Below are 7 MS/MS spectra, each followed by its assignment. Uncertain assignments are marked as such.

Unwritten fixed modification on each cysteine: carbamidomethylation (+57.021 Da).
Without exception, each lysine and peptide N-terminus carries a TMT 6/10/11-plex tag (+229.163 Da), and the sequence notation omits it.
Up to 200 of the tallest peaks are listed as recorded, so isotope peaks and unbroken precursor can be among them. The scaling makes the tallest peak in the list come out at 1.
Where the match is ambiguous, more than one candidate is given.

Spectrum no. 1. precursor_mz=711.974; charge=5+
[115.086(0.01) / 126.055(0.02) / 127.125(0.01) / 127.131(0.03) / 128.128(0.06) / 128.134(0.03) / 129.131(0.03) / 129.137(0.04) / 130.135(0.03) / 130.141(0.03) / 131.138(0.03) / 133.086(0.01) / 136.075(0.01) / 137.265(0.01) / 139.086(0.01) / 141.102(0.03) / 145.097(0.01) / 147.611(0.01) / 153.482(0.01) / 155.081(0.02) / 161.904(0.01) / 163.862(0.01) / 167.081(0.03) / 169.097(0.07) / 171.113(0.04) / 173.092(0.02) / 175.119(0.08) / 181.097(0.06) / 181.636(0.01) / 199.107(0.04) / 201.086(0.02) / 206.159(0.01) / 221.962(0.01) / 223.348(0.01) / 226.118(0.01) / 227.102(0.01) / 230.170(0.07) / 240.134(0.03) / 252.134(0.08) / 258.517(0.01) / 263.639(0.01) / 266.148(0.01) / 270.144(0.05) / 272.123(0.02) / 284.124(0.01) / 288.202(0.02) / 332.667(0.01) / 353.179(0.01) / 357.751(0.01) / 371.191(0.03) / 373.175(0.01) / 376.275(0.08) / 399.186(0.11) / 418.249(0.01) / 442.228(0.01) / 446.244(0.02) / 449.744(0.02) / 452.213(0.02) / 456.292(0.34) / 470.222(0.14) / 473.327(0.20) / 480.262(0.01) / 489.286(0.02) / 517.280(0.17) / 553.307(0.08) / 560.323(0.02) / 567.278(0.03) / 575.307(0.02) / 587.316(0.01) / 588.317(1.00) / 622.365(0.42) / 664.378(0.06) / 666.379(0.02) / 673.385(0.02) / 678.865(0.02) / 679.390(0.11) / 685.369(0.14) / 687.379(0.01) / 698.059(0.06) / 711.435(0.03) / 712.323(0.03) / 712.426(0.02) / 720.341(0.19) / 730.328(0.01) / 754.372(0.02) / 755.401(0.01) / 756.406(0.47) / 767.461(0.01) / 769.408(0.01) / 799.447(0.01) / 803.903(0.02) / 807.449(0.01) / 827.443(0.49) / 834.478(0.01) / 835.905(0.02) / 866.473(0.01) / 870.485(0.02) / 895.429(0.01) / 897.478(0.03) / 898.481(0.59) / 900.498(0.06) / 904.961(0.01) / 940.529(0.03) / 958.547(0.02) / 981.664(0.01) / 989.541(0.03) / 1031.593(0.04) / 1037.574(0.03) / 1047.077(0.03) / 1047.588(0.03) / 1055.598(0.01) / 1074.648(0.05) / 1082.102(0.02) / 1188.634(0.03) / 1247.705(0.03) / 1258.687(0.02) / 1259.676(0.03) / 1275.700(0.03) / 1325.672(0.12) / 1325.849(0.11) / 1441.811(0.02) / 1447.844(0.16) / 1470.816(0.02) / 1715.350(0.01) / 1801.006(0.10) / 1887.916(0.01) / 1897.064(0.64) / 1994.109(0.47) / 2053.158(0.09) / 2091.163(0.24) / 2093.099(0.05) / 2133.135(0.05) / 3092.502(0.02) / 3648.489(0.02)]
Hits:
1. ESAAPAAAPTAEAPPPSVVTRPEPQALPS[Phospho]PAIR (confident)
Formula: C151[13C]4H253N41[15N]O51P; Cleavages seen: 11 of 32
What each peak is: 175.119 (y1); 288.202 (y2); 456.292 (y4); 720.341 (y6); 446.244 (b2); 517.280 (b3); 588.317 (b4); 685.369 (b5); 756.406 (b6); 827.443 (b7); 898.481 (b8); 622.365 (y6-H3PO4); 1031.593 (y10-H3PO4); 1897.064 (y18-H3PO4); 1994.109 (y19-H3PO4); 2091.163 (y20-H3PO4); 418.249 (a2); 489.286 (a3); 560.323 (a4); 799.447 (a7); 870.485 (a8); 141.102 (internal-AP-CO); 145.097 (internal-TA-CO); 155.081 (internal-TA-H2O); 169.097 (internal-AP); 171.113 (internal-PT-CO); 173.092 (internal-TA); 181.097 (internal-PT-H2O); 199.107 (internal-PT); 201.086 (internal-AE); 226.118 (internal-PQ); 227.102 (internal-PE); 240.134 (internal-AAP); 252.134 (internal-APT-H2O); 266.148 (internal-APP); 270.144 (internal-APT); 272.123 (internal-AEA); 399.186 (internal-PTAE); 452.213 (internal-PEPQ); 470.222 (internal-PTAEA); 567.278 (internal-PTAEAP); 230.170 (whole tag); 127.125 (reporter); 127.131 (reporter); 128.128 (reporter); 128.134 (reporter); 129.131 (reporter); 129.137 (reporter); 130.135 (reporter); 130.141 (reporter); 131.138 (reporter)

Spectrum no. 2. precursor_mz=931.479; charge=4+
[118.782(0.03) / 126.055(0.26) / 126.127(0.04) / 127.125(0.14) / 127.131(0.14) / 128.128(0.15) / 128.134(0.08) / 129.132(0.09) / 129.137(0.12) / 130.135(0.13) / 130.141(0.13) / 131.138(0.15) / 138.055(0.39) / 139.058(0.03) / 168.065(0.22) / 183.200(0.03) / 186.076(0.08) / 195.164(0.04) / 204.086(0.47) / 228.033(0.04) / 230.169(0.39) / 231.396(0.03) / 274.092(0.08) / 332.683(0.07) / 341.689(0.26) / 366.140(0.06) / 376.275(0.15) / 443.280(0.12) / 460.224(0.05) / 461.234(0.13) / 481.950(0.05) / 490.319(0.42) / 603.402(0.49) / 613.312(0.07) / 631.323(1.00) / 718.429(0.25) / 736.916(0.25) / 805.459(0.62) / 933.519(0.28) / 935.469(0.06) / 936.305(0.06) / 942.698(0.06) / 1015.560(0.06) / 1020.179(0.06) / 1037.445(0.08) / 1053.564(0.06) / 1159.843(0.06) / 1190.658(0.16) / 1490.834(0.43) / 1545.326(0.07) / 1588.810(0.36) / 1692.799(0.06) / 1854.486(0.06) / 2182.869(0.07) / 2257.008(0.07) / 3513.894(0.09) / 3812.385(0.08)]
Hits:
1. TGSSS[Phospho]PPGGPPKPGSQLDSM[Oxidation]LGSLQSDLNK (tentative)
2. TGSS[Phospho]SPPGGPPKPGSQLDSM[Oxidation]LGSLQSDLNK (doubtful)
3. TGS[Phospho]SSPPGGPPKPGSQLDSM[Oxidation]LGSLQSDLNK (doubtful)
What each peak is under the best match: 376.275 (y1); 490.319 (y2); 603.402 (y3); 718.429 (y4); 805.459 (y5); 933.519 (y6); 1190.658 (y9); 1037.445 (b9); 1588.810 (b12); 631.323 (b5-H3PO4); 1490.834 (b12-H3PO4); 230.169 (whole tag); 126.127 (reporter); 127.125 (reporter); 127.131 (reporter); 128.128 (reporter); 128.134 (reporter); 129.132 (reporter); 129.137 (reporter); 130.135 (reporter); 130.141 (reporter); 131.138 (reporter)

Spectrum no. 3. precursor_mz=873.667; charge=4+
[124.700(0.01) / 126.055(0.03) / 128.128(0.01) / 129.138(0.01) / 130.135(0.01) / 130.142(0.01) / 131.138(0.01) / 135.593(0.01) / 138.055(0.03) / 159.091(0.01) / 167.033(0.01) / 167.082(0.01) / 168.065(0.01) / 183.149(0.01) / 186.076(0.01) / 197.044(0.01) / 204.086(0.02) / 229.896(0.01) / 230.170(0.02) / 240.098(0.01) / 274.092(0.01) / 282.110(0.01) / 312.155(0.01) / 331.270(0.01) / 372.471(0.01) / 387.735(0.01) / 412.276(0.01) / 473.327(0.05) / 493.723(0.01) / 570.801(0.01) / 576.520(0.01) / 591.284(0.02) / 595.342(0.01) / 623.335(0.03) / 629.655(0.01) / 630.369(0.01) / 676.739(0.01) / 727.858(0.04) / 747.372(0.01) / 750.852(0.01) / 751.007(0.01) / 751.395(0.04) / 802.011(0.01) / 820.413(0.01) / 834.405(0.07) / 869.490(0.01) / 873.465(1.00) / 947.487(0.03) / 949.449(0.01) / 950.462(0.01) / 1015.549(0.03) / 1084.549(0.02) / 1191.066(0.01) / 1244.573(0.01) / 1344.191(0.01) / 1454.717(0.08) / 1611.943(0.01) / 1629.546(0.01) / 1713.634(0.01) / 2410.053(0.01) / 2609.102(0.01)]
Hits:
1. S[Phospho]LLQSEQQPSWTDDLPLCHLSGVGSASNR (fairly confident)
Formula: C142[13C]4H233N41[15N]O53PS; Cleavages seen: 9 of 28
What each peak is: 591.284 (y6); 747.372 (y8); 834.405 (y9); 947.487 (y10); 1084.549 (y11); 1244.573 (y12); 1454.717 (y14); 727.858 (y14^2+); 623.335 (b3); 751.395 (b4); 412.276 (b2-H3PO4); 820.413 (b5-H2O); 869.490 (b6-H3PO4); 949.449 (b6-H2O); 595.342 (a3); 159.091 (W immonium); 230.170 (whole tag); 128.128 (reporter); 129.138 (reporter); 130.135 (reporter); 130.142 (reporter); 131.138 (reporter)

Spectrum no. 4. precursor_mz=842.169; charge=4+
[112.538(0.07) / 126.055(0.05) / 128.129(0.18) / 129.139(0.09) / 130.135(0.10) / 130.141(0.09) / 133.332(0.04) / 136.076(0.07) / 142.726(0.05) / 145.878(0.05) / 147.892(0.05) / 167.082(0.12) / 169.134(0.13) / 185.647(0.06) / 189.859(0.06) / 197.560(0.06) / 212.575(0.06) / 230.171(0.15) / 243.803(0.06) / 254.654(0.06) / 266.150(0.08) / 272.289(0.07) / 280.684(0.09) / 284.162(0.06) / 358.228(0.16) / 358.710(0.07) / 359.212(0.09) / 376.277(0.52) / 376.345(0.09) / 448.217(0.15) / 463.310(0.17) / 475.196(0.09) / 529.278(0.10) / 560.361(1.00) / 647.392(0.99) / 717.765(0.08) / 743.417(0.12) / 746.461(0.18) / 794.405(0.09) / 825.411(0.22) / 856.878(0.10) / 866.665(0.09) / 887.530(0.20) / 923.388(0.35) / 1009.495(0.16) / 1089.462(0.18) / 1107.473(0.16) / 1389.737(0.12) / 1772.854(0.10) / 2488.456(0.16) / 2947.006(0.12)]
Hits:
1. QPS[Phospho]WDPSPVSSTVPAPS[Phospho]PLSAAAVSPSK (tentative)
2. QPS[Phospho]WDPSPVSS[Phospho]TVPAPSPLSAAAVSPSK (doubtful)
3. QPS[Phospho]WDPSPVS[Phospho]STVPAPSPLSAAAVSPSK (doubtful)
4. QPS[Phospho]WDPSPVSST[Phospho]VPAPSPLSAAAVSPSK (doubtful)
What each peak is under the best match: 376.277 (y1); 463.310 (y2); 560.361 (y3); 280.684 (y3^2+); 647.392 (y4); 746.461 (y5); 358.228 (b1); 923.388 (b5); 1107.473 (b7); 825.411 (b5-H3PO4); 1009.495 (b7-H3PO4); 1089.462 (b7-H2O); 266.150 (internal-PAP); 284.162 (internal-SPV); 475.196 (internal-PS[Phospho]PL); 230.171 (whole tag); 128.129 (reporter); 129.139 (reporter); 130.135 (reporter); 130.141 (reporter)

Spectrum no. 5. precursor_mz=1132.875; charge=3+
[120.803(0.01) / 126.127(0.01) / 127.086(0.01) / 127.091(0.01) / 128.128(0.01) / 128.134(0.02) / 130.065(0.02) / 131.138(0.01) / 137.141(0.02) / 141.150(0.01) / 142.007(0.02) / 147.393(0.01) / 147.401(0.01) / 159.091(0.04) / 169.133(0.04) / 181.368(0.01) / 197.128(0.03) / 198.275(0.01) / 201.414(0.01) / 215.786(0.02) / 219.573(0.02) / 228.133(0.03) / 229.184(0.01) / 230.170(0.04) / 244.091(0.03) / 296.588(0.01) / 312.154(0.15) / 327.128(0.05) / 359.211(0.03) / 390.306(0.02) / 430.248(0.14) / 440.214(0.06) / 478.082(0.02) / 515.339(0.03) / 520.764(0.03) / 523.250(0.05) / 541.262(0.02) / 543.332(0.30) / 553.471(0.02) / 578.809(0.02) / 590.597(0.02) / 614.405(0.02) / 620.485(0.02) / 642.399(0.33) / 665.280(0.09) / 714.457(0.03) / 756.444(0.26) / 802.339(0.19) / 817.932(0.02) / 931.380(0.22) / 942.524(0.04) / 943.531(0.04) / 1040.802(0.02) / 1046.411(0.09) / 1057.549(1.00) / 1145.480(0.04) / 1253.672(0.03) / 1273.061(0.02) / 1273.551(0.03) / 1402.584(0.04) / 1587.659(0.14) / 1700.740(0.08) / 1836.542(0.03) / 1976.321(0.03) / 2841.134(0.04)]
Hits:
1. EALVNWDPVDQTVLANEQVDEHGCSWR (confident)
Formula: C144[13C]4H223N40[15N]O49S; Cleavages seen: 16 of 26
What each peak is: 665.280 (y5); 802.339 (y6); 931.380 (y7); 1046.411 (y8); 1145.480 (y9); 1402.584 (y11); 1587.659 (y13); 1700.740 (y14); 359.211 (b1); 430.248 (b2); 543.332 (b3); 642.399 (b4); 756.444 (b5); 942.524 (b6); 1057.549 (b7); 1253.672 (b9); 515.339 (a3); 614.405 (a4); 169.133 (internal-PV-CO); 197.128 (internal-PV); 228.133 (internal-QV); 244.091 (internal-DQ); 312.154 (internal-DPV); 440.214 (internal-PVDQ); 541.262 (internal-PVDQT); 159.091 (W immonium); 230.170 (whole tag); 126.127 (reporter); 128.128 (reporter); 128.134 (reporter); 131.138 (reporter); 943.531 (b6 iso1)

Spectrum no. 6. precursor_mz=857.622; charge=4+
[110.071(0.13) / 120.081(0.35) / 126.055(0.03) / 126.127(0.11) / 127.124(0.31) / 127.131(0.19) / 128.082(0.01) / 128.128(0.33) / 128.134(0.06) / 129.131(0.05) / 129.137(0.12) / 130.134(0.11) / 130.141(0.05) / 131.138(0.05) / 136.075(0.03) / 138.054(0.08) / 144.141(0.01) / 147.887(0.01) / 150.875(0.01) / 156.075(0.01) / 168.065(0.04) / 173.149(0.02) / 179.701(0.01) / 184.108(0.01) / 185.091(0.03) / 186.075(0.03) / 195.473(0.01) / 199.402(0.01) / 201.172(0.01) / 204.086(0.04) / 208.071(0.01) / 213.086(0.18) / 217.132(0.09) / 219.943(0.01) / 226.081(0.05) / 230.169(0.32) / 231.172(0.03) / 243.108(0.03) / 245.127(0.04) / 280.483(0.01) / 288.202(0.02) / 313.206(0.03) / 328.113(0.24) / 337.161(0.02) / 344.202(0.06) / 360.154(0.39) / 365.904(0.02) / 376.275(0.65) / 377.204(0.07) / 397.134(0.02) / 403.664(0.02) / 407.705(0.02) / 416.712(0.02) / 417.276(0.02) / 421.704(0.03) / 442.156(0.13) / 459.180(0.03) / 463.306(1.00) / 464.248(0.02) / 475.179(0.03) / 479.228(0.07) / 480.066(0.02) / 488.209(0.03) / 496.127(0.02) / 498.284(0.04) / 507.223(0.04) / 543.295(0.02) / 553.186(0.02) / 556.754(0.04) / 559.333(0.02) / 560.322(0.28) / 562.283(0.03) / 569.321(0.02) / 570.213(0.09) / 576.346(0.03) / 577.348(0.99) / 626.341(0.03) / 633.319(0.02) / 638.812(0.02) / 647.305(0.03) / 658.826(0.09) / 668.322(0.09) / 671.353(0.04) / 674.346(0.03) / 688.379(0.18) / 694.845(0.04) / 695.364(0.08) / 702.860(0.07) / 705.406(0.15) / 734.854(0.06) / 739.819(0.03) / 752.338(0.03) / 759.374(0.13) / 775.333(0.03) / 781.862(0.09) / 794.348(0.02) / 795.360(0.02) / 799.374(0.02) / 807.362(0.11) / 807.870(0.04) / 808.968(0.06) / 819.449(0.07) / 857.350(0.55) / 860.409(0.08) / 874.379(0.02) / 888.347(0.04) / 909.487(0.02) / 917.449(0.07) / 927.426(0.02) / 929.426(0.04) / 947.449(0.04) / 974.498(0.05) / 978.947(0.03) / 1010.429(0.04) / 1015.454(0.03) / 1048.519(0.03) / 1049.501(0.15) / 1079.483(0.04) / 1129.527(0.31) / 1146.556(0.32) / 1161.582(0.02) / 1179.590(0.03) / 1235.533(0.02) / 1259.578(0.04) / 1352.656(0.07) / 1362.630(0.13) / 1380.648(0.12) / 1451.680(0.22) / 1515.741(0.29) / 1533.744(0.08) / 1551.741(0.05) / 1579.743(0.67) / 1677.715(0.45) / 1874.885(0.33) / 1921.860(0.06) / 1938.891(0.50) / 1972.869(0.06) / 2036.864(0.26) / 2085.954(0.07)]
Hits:
1. M[Oxidation]GQAGS[Phospho]TISNS[Phospho]HAQPFDFPDDNQNSK (tentative)
2. M[Oxidation]GQAGS[Phospho]TIS[Phospho]NSHAQPFDFPDDNQNSK (tentative)
3. M[Oxidation]GQAGST[Phospho]ISNS[Phospho]HAQPFDFPDDNQNSK (doubtful)
4. M[Oxidation]GQAGST[Phospho]IS[Phospho]NSHAQPFDFPDDNQNSK (doubtful)
What each peak is under the best match: 376.275 (y1); 463.306 (y2); 577.348 (y3); 705.406 (y4); 819.449 (y5); 1049.501 (y7); 1146.556 (y8); 1235.533 (y19^2+); 377.204 (b1); 562.283 (b3); 633.319 (b4); 888.347 (b14^2+); 559.333 (y3-H2O); 560.322 (y3-NH3); 688.379 (y4-NH3); 344.202 (y4-H2O^2+); 917.449 (y6-NH3); 1129.527 (y8-NH3); 498.284 (b3-CH4SO); 569.321 (b4-CH4SO); 626.341 (b5-CH4SO); 860.409 (b7-H3PO4); 739.819 (b12-H3PO4^2+); 775.333 (b13-H3PO4^2+); 1677.715 (b14-H3PO4); 2036.864 (b17-H3PO4); 185.091 (internal-PD-CO); 213.086 (internal-PD); 217.132 (internal-PF-CO); 243.108 (internal-NQ); 245.127 (internal-PF); 328.113 (internal-PDD); 337.161 (internal-HAQ); 360.154 (internal-PFD); 442.156 (internal-PDDN); 475.179 (internal-DFPD); 488.209 (internal-QPFD); 507.223 (internal-PFDF); 570.213 (internal-PDDNQ); 110.071 (H immonium); 120.081 (F immonium); 230.169 (whole tag); 126.127 (reporter); 127.124 (reporter); 127.131 (reporter); 128.128 (reporter); 128.134 (reporter); 129.131 (reporter); 129.137 (reporter); 130.134 (reporter); 130.141 (reporter); 131.138 (reporter); 231.172 (whole tag iso1)

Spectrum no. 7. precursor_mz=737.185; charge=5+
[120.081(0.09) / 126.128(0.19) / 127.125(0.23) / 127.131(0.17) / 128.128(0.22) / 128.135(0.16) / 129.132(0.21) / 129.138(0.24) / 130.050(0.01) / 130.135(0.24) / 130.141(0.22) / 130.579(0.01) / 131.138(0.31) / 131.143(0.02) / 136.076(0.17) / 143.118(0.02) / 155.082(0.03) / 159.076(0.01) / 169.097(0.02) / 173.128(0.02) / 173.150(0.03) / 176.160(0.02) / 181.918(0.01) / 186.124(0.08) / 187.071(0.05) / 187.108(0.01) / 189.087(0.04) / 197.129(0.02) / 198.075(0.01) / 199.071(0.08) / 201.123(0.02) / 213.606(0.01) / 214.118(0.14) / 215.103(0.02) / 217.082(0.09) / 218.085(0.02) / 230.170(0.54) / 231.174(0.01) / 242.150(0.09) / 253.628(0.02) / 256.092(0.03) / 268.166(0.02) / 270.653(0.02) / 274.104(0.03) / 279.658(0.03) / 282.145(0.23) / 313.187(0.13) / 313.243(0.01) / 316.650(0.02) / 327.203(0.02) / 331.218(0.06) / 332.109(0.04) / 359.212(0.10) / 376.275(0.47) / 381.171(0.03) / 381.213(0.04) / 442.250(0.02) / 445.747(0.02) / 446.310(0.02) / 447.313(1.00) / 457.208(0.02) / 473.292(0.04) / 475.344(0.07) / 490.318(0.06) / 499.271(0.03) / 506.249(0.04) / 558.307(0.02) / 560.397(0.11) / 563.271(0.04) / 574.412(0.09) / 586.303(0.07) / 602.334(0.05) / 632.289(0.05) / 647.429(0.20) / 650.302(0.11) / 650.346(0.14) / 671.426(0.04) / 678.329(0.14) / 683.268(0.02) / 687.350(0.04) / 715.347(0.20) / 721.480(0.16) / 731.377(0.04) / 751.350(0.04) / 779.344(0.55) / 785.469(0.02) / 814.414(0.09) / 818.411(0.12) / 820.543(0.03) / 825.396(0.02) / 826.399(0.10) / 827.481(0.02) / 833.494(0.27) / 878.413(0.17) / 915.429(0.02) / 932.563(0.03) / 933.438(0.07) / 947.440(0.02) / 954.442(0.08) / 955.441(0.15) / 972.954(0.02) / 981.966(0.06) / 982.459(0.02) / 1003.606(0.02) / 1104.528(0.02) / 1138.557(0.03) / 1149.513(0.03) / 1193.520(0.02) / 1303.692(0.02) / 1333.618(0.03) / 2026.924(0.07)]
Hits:
1. EM[Oxidation]GSEVSEDSEEKDVVNVLQAVGESLAK (confident)
Formula: C147[13C]12H264N35[15N]3O58S; Cleavages seen: 14 of 27
What each peak is: 376.275 (y1); 447.313 (y2); 560.397 (y3); 647.429 (y4); 833.494 (y6); 932.563 (y7); 1003.606 (y8); 359.212 (b1); 506.249 (b2); 563.271 (b3); 650.302 (b4); 779.344 (b5); 878.413 (b6); 2026.924 (b14); 442.250 (b2-CH4SO); 499.271 (b3-CH4SO); 586.303 (b4-CH4SO); 632.289 (b4-H2O); 715.347 (b5-CH4SO); 814.414 (b6-CH4SO); 947.440 (b7-H2O); 331.218 (a1); 751.350 (a5); 159.076 (internal-GE-CO); 169.097 (internal-VS-H2O); 173.128 (internal-SL-CO); 186.124 (internal-VN-CO); 187.071 (internal-GE); 187.108 (internal-VS); 189.087 (internal-SE-CO); 199.071 (internal-SE-H2O); 201.123 (internal-SL); 214.118 (internal-VN); 215.103 (internal-DV); 217.082 (internal-SE); 242.150 (internal-LQ); 256.092 (internal-GSE-H2O); 274.104 (internal-GSE); 313.187 (internal-VVN); 327.203 (internal-NVL); 332.109 (internal-SED); 473.292 (internal-KD); 602.334 (internal-EKD); 671.426 (internal-KDVV); 731.377 (internal-EEKD); 230.170 (whole tag); 126.128 (reporter); 127.125 (reporter); 127.131 (reporter); 128.128 (reporter); 128.135 (reporter); 129.132 (reporter); 129.138 (reporter); 130.135 (reporter); 130.141 (reporter); 131.138 (reporter); 131.143 (reporter); 218.085 (internal-SE iso1); 231.174 (whole tag iso1)

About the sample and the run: Sample species: Homo sapiens. Cleavage enzyme: trypsin. The data come from Q Exactive. Note that fragments of known charge are reported as if singly charged.